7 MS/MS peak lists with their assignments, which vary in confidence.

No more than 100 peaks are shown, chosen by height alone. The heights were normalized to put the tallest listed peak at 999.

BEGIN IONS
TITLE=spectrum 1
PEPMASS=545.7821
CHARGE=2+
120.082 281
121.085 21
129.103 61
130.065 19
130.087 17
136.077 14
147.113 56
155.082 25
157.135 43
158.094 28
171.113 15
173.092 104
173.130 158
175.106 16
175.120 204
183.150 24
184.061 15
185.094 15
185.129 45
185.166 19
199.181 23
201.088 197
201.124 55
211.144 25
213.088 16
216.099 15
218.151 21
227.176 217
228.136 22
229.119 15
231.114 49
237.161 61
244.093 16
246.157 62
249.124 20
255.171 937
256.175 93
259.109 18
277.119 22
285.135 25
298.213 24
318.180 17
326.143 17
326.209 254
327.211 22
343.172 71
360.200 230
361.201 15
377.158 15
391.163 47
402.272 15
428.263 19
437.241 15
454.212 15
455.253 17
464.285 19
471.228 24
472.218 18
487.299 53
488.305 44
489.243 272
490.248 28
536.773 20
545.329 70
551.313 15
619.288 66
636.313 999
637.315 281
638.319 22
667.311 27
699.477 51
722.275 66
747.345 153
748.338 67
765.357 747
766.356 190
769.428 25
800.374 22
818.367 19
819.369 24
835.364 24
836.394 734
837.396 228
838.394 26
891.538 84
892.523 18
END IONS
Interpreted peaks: 175.120 = y1 +R, 246.157 = y2 +A, 360.200 = y3 +N, 489.243 = y4 +E, 636.313 = y5 +F, 765.357 = y6 +E, 836.394 = y7 +A, 255.171 = b2 +[+27.9949]-LL, 326.209 = b3 +A, 455.253 = b4 +E, 158.094 = y1-NH3, 343.172 = y3-NH3, 472.218 = y4-NH3, 619.288 = y5-NH3, 747.345 = y6-H2O, 819.369 = y7-NH3, 237.161 = b2-H2O, 437.241 = b4-H2O, 227.176 = a2, 298.213 = a3, 536.773 = parent-H2O(2+), 157.135 = LA-CO internal, 173.092 = AE-CO internal, 185.129 = LA internal, 201.088 = AE internal, 216.099 = EN-CO internal, 244.093 = EN internal, 249.124 = EF-CO internal, 259.109 = EF-H2O internal, 277.119 = EF internal, 391.163 = FEN internal, 120.082 = imm. F, 121.085 = imm. F M+1, 256.175 = b2 M+1, 327.211 = b3 M+1, 361.201 = y3 M+1, 490.248 = y4 M+1, 637.315 = y5 M+1, 638.319 = y5 M+2, 766.356 = y6 M+1, 837.396 = y7 M+1, 838.394 = y7 M+2
Best hit: [+27.9949]-LLAEFENAR
Confidence: 0.85
Precursor error: +3.8 ppm | Order taken from the database: L1-L2

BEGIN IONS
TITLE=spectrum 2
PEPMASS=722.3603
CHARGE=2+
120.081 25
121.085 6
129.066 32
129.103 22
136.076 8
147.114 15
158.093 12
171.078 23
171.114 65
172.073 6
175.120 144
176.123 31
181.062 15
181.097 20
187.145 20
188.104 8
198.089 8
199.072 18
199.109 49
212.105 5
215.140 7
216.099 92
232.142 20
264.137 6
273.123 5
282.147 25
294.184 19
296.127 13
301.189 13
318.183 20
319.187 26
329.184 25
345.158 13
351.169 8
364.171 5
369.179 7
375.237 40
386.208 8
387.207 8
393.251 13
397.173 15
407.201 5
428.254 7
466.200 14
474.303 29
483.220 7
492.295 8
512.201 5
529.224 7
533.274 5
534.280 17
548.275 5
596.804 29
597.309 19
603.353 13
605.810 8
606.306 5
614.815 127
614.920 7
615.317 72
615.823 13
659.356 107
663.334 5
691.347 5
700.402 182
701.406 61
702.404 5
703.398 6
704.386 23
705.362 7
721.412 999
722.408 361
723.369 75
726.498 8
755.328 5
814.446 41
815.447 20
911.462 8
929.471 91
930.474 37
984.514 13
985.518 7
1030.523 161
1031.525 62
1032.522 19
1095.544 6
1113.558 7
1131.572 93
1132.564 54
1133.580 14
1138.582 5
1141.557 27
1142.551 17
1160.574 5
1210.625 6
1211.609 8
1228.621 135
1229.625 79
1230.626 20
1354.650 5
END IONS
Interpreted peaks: 175.120 = y1 +R, 375.237 = y3 +SI, 474.303 = y4 +V, 603.353 = y5 +E, 700.402 = y6 +P, 814.446 = y7 +N, 929.471 = y8 +S[+27.9949], 1030.523 = y9 +T, 1131.572 = y10 +T, 1228.621 = y11 +P, 614.815 = y11(2+), 216.099 = b2 +TN, 158.093 = y1-NH3, 911.462 = y8-H2O, 1113.558 = y10-H2O, 605.810 = y11-H2O(2+), 198.089 = b2-H2O, 199.072 = b2-NH3, 296.127 = b3-NH3, 397.173 = b4-NH3, 188.104 = a2, 171.114 = PT-CO internal, 181.097 = PT-H2O internal, 199.109 = PT internal, 212.105 = NP internal, 529.224 = PTTS[+27.9949]N internal, 176.123 = y1 M+1, 606.306 = y11-H2O(2+) M+1, 615.317 = y11(2+) M+1, 615.823 = y11(2+) M+2, 701.406 = y6 M+1, 702.404 = y6 M+2, 815.447 = y7 M+1, 930.474 = y8 M+1, 1031.525 = y9 M+1, 1032.522 = y9 M+2, 1229.625 = y11 M+1, 1230.626 = y11 M+2
Best hit: TNPTTS[+27.9949]NPEVSIR
Confidence: 0.90
Precursor error: +4.1 ppm | Organism: Arabidopsis thaliana | Order taken from the database: T1-N2, S11-I12

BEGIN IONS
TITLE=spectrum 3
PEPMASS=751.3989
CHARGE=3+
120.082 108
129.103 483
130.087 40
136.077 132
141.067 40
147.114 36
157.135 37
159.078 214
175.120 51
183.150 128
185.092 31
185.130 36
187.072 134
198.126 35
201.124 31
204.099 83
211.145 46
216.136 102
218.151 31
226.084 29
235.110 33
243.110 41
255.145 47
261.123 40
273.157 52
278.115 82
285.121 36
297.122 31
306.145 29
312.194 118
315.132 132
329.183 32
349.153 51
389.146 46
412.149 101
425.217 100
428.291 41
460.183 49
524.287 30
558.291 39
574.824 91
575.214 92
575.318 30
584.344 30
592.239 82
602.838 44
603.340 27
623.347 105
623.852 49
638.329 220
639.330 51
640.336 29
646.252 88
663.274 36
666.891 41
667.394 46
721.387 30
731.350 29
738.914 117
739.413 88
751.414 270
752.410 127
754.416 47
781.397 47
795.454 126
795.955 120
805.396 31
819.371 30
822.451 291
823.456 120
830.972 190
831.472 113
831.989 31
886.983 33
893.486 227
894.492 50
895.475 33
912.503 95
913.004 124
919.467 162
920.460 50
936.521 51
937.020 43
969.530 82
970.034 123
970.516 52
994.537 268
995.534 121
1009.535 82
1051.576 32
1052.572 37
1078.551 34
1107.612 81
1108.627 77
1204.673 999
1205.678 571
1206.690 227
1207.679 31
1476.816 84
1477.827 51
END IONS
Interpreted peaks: 175.120 = y1 +R, 425.217 = y3 +YS, 524.287 = y4 +V, 638.329 = y5 +N, 822.451 = y7 +AL, 893.486 = y8 +A, 994.537 = y9 +T, 1107.612 = y10 +L, 1204.673 = y11 +P, 602.838 = y11(2+), 666.891 = y12(2+) +K, 1476.816 = y14 +GS, 738.914 = y14(2+), 795.454 = y15(2+) +I, 830.972 = y16(2+) +A, 912.503 = y17(2+) +Y, 969.530 = y18(2+) +N, 187.072 = b2 +N[+0.9840]A, 315.132 = b3 +Q, 592.239 = b5 +NY, 663.274 = b6 +A, 297.122 = b3-H2O, 412.149 = b4-NH3, 575.214 = b5-NH3, 646.252 = b6-NH3, 159.078 = a2, 157.135 = AI-CO internal, 183.150 = PL-CO internal, 185.130 = AI internal, 198.126 = SK-H2O internal, 211.145 = PL internal, 216.136 = SK internal, 235.110 = YA internal, 243.110 = QN internal, 255.145 = GSK-H2O internal, 273.157 = GSK internal, 278.115 = NY internal, 312.194 = PLT internal, 329.183 = AIGS internal, 349.153 = NYA internal, 136.077 = imm. Y, 603.340 = y11(2+) M+1, 639.330 = y5 M+1, 640.336 = y5 M+2, 667.394 = y12(2+) M+1, 739.413 = y14(2+) M+1, 795.955 = y15(2+) M+1, 823.456 = y7 M+1, 831.472 = y16(2+) M+1, 894.492 = y8 M+1, 913.004 = y17(2+) M+1, 970.034 = y18(2+) M+1, 995.534 = y9 M+1, 1205.678 = y11 M+1, 1206.690 = y11 M+2, 1477.827 = y14 M+1
Best hit: N[+0.9840]AQNYAIGSKPLTAALNVYSR
Confidence: 0.90
Precursor error: +6.7 ppm | Order taken from the database: N1-A2, G8-S9, A15-L16, Y19-S20

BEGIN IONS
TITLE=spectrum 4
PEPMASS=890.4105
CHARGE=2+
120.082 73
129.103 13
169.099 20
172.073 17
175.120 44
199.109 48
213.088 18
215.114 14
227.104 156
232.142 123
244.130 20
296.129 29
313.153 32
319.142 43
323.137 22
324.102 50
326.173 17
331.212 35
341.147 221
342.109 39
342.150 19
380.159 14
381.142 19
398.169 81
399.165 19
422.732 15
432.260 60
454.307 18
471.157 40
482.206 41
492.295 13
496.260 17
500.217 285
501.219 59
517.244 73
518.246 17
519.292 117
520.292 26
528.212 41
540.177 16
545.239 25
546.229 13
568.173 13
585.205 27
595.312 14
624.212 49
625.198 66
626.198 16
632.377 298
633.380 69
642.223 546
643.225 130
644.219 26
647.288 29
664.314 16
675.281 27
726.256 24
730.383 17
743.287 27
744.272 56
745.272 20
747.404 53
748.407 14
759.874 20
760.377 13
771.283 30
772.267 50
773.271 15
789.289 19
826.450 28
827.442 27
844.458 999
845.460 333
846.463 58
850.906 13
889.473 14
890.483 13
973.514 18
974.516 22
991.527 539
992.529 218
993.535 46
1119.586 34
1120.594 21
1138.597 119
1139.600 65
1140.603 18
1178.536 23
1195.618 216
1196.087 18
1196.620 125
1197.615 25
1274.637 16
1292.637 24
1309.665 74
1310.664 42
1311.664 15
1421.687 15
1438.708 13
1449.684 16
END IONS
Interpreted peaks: 175.120 = y1 +R, 232.142 = y2 +G, 331.212 = y3 +V, 432.260 = y4 +T, 519.292 = y5 +S, 632.377 = y6 +L, 747.404 = y7 +D, 844.458 = y8 +P, 422.732 = y8(2+), 991.527 = y9 +F, 1138.597 = y10 +F, 1195.618 = y11 +G, 1309.665 = y12 +N, 1438.708 = y13 +E, 471.157 = b4, 585.205 = b5 +N, 642.223 = b6 +G, 789.289 = b7 +F, 215.114 = y2-NH3, 730.383 = y7-NH3, 826.450 = y8-H2O, 973.514 = y9-H2O, 1292.637 = y12-NH3, 1421.687 = y13-NH3, 759.874 = y14-NH3(2+), 324.102 = b3-H2O, 568.173 = b5-NH3, 624.212 = b6-H2O, 625.198 = b6-NH3, 771.283 = b7-H2O, 772.267 = b7-NH3, 172.073 = NG internal, 199.109 = TP internal, 213.088 = PD internal, 227.104 = PE internal, 319.142 = NGF internal, 323.137 = PEN-H2O internal, 326.173 = PDL internal, 341.147 = PEN internal, 398.169 = PENG internal, 545.239 = PENGF internal, 120.082 = imm. F, 342.150 = PEN internal M+1, 520.292 = y5 M+1, 626.198 = b6-NH3 M+1, 633.380 = y6 M+1, 643.225 = b6 M+1, 748.407 = y7 M+1, 760.377 = y14-NH3(2+) M+1, 773.271 = b7-NH3 M+1, 845.460 = y8 M+1, 846.463 = y8 M+2, 974.516 = y9-H2O M+1, 992.529 = y9 M+1, 993.535 = y9 M+2, 1139.600 = y10 M+1, 1140.603 = y10 M+2, 1196.620 = y11 M+1, 1197.615 = y11 M+2, 1310.664 = y12 M+1, 1311.664 = y12 M+2
Best hit: C[+39.9949]TPENGFFPDLSTVGR
Confidence: 0.75

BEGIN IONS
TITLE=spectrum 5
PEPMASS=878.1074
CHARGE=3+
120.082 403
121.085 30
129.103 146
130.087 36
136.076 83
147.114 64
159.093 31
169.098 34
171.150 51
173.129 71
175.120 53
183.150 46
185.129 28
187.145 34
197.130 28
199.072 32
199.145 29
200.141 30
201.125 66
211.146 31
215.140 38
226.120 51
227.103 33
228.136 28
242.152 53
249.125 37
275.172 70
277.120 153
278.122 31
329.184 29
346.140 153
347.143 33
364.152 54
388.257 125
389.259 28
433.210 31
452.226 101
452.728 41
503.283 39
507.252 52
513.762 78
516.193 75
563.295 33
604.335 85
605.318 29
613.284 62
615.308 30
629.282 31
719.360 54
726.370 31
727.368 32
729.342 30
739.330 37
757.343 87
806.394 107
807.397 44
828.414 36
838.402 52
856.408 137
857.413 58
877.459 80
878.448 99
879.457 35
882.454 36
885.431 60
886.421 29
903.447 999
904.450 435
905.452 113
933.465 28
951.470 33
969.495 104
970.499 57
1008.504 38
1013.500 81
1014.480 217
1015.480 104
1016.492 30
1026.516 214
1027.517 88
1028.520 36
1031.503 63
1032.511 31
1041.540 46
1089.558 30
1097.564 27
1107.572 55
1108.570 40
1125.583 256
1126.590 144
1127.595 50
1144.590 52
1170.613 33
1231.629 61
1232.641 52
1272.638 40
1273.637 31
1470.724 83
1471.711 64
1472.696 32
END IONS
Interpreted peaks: 147.114 = y1 +K, 275.172 = y3 +GA, 388.257 = y4 +L, 503.283 = y5 +D, 604.335 = y6 +T, 719.360 = y7 +D, 806.394 = y8 +S, 903.447 = y9 +P, 452.226 = y9(2+), 1031.503 = y10 +Q, 1144.590 = y11 +L, 1231.629 = y12 +S, 757.343 = b7, 856.408 = b8 +V, 969.495 = b9 +I, 1026.516 = b10 +G, 513.762 = b10(2+), 1125.583 = b11 +V, 563.295 = b11(2+), 1272.638 = b12 +F, 129.103 = y1-H2O, 130.087 = y1-NH3, 200.141 = y2-H2O, 201.125 = y2-NH3, 885.431 = y9-H2O, 886.421 = y9-NH3, 1013.500 = y10-H2O, 1014.480 = y10-NH3, 507.252 = y10-H2O(2+), 226.120 = b2-H2O, 227.103 = b2-NH3, 739.330 = b7-H2O, 838.402 = b8-H2O, 1008.504 = b10-H2O, 1107.572 = b11-H2O, 1470.724 = b14-H2O, 729.342 = a7, 828.414 = a8, 242.152 = LQ internal, 249.125 = FE-CO internal, 277.120 = FE internal, 329.184 = SLQ internal, 346.140 = FES-H2O internal, 364.152 = FES internal, 433.210 = GVFE internal, 516.193 = PSDTD internal, 613.284 = PETGEV internal, 629.282 = PSDTDL internal, 120.082 = imm. F, 121.085 = imm. F M+1, 278.122 = FE internal M+1, 347.143 = FES-H2O internal M+1, 389.259 = y4 M+1, 452.728 = y9(2+) M+1, 807.397 = y8 M+1, 857.413 = b8 M+1, 904.450 = y9 M+1, 905.452 = y9 M+2, 970.499 = b9 M+1, 1015.480 = y10-NH3 M+1, 1016.492 = y10-NH3 M+2, 1027.517 = b10 M+1, 1028.520 = b10 M+2, 1032.511 = y10 M+1, 1108.570 = b11-H2O M+1, 1126.590 = b11 M+1, 1127.595 = b11 M+2, 1232.641 = y12 M+1, 1273.637 = b12 M+1
Best hit: [+27.9949]-SKPETGEVIGVFESLQPSDTDLGAK
Confidence: 0.65
Close rivals: S[+27.9949]KPETGEVIGVFESLQPSDTDLGAK, 0.20

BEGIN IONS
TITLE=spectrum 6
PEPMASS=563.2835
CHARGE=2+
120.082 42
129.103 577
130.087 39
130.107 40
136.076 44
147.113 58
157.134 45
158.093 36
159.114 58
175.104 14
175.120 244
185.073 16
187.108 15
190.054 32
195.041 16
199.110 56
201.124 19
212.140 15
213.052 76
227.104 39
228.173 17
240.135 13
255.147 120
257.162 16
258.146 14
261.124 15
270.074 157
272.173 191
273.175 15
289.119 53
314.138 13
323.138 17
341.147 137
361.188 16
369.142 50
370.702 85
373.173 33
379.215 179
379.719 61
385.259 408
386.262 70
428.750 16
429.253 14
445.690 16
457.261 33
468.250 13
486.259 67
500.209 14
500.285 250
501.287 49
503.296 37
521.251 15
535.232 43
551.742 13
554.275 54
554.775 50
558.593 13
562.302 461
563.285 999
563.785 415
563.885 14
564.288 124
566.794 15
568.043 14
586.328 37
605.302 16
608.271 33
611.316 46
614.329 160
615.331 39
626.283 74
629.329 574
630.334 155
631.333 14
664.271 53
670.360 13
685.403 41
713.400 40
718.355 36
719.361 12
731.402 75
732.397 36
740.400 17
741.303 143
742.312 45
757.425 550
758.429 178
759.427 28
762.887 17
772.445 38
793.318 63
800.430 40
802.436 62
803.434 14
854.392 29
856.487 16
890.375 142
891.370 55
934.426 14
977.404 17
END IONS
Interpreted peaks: 175.120 = y1 +R, 272.173 = y2 +P, 385.259 = y3 +I, 500.285 = y4 +D, 629.329 = y5 +E, 757.425 = y6 +K, 379.215 = y6(2+), 856.487 = y7 +V, 428.750 = y7(2+), 457.261 = y8(2+) +G, 213.052 = b2 +DN[-17.0265], 270.074 = b3 +G, 369.142 = b4 +V, 626.283 = b6 +KE, 741.303 = b7 +D, 854.392 = b8 +I, 158.093 = y1-NH3, 255.147 = y2-NH3, 611.316 = y5-H2O, 740.400 = y6-NH3, 370.702 = y6-NH3(2+), 195.041 = b2-H2O, 608.271 = b6-H2O, 934.426 = b9-NH3, 341.147 = a4, 554.275 = parent-H2O(2+), 563.285 = parent(2+), 228.173 = VK internal, 240.135 = KE-H2O internal, 258.146 = KE internal, 373.173 = KED internal, 486.259 = KEDI internal, 273.175 = y2 M+1, 379.719 = y6(2+) M+1, 386.262 = y3 M+1, 429.253 = y7(2+) M+1, 501.287 = y4 M+1, 554.775 = parent-H2O(2+) M+1, 563.785 = parent(2+) M+1, 564.288 = parent(2+) M+2, 630.334 = y5 M+1, 631.333 = y5 M+2, 742.312 = b7 M+1, 758.429 = y6 M+1, 759.427 = y6 M+2
Best hit: DN[-17.0265]GVKEDIPR
Confidence: 0.75

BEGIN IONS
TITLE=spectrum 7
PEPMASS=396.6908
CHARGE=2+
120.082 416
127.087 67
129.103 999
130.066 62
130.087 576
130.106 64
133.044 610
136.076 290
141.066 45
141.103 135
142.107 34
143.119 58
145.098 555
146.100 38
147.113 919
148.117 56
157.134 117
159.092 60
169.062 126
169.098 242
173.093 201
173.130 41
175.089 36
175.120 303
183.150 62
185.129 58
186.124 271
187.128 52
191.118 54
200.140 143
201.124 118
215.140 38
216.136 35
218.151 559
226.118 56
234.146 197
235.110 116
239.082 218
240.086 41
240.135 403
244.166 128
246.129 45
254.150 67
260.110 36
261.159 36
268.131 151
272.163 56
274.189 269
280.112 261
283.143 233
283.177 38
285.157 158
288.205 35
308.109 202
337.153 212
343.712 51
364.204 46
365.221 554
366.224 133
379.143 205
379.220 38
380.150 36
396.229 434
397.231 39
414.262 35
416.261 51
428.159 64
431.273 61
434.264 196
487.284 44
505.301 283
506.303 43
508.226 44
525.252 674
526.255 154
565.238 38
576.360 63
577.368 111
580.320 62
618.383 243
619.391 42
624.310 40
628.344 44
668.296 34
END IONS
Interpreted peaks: 147.113 = y1 +K, 218.151 = y2 +A, 365.221 = y3 +F, 525.252 = y4 +C[+57.0215], 169.062 = b2 +[-18.0106]-EG, 268.131 = b3 +V, 428.159 = b4 +C[+57.0215], 129.103 = y1-H2O, 130.087 = y1-NH3, 200.140 = y2-H2O, 201.124 = y2-NH3, 508.226 = y4-NH3, 141.066 = a2, 240.135 = a3, 379.143 = C[+57.0215]FA internal, 120.082 = imm. F, 133.044 = imm. C(cam), 130.106 = y1-H2O M+1, 148.117 = y1 M+1, 366.224 = y3 M+1, 380.150 = C[+57.0215]FA internal M+1, 526.255 = y4 M+1
Best hit: [-18.0106]-EGVC[+57.0215]FAK
Confidence: 0.75

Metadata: Sample organism: Arabidopsis thaliana. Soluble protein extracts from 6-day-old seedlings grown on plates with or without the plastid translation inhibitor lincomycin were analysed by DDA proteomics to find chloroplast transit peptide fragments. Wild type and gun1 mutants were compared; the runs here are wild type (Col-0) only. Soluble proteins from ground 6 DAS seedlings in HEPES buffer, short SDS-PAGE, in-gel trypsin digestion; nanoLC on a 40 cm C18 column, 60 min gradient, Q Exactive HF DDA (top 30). The protease used was trypsin.